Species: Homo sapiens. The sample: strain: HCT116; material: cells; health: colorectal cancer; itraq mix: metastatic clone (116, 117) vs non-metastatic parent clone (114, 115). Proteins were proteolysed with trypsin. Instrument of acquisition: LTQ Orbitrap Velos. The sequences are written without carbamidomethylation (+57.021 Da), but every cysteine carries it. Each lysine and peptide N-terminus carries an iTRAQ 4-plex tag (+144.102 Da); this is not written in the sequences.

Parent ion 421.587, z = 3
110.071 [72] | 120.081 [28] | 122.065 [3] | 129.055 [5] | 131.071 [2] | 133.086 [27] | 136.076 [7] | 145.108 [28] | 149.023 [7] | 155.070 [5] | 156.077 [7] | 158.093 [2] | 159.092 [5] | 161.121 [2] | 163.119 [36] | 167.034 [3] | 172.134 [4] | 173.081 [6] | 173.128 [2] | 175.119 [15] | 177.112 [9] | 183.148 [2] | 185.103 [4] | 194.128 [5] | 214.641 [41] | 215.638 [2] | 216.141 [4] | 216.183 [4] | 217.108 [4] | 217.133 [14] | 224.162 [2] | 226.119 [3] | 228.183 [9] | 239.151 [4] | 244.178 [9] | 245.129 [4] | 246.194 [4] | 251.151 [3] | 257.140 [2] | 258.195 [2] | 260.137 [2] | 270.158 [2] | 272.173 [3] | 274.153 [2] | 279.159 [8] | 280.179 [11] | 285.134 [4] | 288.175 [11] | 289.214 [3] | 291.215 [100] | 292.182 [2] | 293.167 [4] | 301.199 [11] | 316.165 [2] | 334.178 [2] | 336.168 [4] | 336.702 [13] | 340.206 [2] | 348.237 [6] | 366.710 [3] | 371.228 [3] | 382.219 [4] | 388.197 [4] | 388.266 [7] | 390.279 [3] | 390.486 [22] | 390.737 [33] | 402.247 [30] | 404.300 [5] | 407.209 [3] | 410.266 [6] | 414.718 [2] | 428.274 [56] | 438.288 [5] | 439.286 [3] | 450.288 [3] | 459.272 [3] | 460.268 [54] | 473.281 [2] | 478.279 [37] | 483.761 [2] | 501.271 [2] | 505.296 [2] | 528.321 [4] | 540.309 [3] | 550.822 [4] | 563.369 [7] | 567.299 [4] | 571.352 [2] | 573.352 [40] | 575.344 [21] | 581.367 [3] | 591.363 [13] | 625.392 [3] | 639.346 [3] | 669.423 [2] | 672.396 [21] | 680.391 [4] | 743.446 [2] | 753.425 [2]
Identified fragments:
mz,ion
291.215,y1
428.274,y2
214.641,y2++
575.344,y3
288.175,y3++
672.396,y4
336.702,y4++
244.178,b1
478.279,b3
591.363,b4
410.266,y2-H2O
460.268,b3-H2O
573.352,b4-H2O
216.183,a1
450.288,a3
563.369,a4
217.133,internal PF-CO
245.129,internal PF
257.140,internal FH-CO
285.134,internal FH
110.071,immonium H
120.081,immonium F
145.108,intact tag
Top hit: VFSIPFHK [95%]
Monoisotopic mass: 1261.7427 Da
Intensity explained: 57%
Bonds covered: 6 of 7
From protein: Integrin alpha-2 (ITGA2, P17301)
Protein positions: 780-787
Taxon: Homo sapiens
Precursor neutral mass: 1261.739 Da
Order not fixed by the main ion series: F2-S3